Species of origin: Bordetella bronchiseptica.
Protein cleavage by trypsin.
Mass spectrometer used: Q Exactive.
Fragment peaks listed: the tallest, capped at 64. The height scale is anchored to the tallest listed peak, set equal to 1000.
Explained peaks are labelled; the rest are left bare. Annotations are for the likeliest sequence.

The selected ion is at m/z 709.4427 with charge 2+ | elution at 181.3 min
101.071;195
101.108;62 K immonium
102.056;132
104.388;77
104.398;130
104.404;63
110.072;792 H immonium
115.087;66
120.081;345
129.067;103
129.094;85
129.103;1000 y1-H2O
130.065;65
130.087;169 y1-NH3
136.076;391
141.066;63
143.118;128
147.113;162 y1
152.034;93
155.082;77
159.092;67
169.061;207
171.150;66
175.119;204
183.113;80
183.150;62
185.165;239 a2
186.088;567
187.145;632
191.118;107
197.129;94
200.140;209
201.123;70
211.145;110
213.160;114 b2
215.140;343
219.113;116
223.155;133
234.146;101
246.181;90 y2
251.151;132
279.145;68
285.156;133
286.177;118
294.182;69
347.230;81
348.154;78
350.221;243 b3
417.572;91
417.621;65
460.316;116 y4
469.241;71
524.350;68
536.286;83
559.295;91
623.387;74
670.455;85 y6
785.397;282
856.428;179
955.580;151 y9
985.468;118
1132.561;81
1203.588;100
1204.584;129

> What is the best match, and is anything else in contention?
VIHLADVPITLVK, probability 0.99

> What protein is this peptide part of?
Universal stress family protein (L490_2690, A0ABR4RE04), residues 129 to 141.